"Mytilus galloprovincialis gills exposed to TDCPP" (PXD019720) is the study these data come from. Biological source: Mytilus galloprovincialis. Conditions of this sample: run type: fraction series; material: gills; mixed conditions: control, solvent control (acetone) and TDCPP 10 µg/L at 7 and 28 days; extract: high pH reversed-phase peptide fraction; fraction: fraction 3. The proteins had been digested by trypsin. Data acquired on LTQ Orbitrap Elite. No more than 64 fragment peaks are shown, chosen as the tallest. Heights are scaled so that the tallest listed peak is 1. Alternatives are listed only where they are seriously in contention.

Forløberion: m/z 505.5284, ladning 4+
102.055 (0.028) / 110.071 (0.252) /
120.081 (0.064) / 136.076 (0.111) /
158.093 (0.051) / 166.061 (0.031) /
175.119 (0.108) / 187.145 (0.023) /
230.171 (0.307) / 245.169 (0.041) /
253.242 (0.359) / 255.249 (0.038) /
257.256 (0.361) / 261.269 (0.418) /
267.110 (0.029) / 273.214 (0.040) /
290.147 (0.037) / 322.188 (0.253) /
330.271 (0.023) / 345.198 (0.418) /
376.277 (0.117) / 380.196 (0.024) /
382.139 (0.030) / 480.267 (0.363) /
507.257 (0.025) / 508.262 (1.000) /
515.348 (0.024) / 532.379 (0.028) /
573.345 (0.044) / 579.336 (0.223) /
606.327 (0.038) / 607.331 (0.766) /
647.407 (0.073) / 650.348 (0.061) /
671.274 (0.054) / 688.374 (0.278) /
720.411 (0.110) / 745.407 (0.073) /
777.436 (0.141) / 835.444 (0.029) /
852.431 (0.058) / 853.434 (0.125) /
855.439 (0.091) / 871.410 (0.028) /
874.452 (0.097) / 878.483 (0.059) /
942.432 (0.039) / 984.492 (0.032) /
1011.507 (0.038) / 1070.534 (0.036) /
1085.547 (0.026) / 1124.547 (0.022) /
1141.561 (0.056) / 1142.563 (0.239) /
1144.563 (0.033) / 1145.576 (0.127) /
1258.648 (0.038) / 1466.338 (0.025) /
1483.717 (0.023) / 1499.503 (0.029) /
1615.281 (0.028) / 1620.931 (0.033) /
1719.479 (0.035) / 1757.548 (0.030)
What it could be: {"[TMT6plex]-DYVIGTLHEDDRK[TMT6plex]": "99%"}
Mods: a TMT 6/10/11-plex tag on the N-terminus and a TMT 6/10/11-plex tag on K13
Monoisotopic mass: 2018.0838 Da
Precursor error: +0.3 ppm
Cleavages seen: 9 of 12
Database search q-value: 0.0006
Neutral mass: 2018.084 Da
Annotation:
mz,ion
376.277,y1 +K[TMT6plex]
532.379,y2 +R
647.407,y3 +D
650.348,y9++
345.198,b1 +[TMT6plex]-D
508.262,b2 +Y
607.331,b3 +V
720.411,b4 +I
777.436,b5 +G
878.483,b6 +T
515.348,y2-NH3
745.407,y4-NH3
874.452,y5-NH3
1011.507,y6-NH3
480.267,a2
579.336,a3
267.110,int HE
380.196,int LHE
382.139,int HED
102.055,immonium E
110.071,immonium H
136.076,immonium Y
230.171,tag ion